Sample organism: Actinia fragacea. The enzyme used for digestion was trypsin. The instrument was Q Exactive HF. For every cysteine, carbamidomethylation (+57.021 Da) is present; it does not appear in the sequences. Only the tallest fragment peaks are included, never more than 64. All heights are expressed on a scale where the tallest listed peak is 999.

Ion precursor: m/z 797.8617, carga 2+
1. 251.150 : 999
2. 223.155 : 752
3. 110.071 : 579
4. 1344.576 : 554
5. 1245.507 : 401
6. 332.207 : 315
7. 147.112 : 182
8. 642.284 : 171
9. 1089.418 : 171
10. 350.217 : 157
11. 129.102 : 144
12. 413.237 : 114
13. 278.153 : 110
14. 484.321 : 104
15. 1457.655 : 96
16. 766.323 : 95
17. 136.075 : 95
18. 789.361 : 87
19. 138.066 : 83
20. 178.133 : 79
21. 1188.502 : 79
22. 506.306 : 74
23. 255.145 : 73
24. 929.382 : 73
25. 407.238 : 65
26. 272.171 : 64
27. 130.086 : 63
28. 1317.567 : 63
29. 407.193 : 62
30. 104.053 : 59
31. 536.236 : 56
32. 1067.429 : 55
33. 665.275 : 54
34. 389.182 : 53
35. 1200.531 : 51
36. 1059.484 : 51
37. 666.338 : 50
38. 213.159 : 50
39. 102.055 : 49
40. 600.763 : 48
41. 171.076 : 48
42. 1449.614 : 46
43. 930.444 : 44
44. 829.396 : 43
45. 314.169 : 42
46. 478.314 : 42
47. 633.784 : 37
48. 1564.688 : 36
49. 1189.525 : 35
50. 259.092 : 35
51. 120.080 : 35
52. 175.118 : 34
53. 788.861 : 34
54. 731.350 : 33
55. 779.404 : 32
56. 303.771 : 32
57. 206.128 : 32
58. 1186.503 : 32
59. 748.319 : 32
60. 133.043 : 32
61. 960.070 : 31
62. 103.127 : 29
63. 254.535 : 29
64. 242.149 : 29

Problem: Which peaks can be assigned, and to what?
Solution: y1 +K at 147.112 | y2 +M at 278.153 | y3 +E at 407.193 | y4 +E at 536.236 | y5 +E at 665.275 | y6 +T at 766.323 | y7 +Y at 929.382 | y8 +C at 1089.418 | y10 +GV at 1245.507 | y11 +V at 1344.576 | y12 +L at 1457.655 | b2 +HL at 251.150 | b3 +V at 350.217 | b4 +G at 407.238 | b5 +V at 506.306 | b6 +C at 666.338 | b7 +Y at 829.396 | b8 +T at 930.444 | b9 +E at 1059.484 | b11 +EE at 1317.567 | y1-H2O at 129.102 | y1-NH3 at 130.086 | y3-H2O at 389.182 | y6-H2O at 748.319 | b3-H2O at 332.207 | a2 at 223.155 | a5 at 478.314 | precursor-H2O^2 at 788.861 | internal LV at 213.159 | internal EE at 259.092 | Imm-E at 102.055 | Imm-M at 104.053 | Imm-H at 110.071 | Imm-C(cam) at 133.043 | Imm-Y at 136.075

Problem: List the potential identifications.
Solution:
* HLVGVCYTEEEMK (0.90)

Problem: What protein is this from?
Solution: Cytochrome c1, heme protein, mitochondrial (LOC116293115, A0A6P8HN16, Actinia tenebrosa), residues 115 to 127.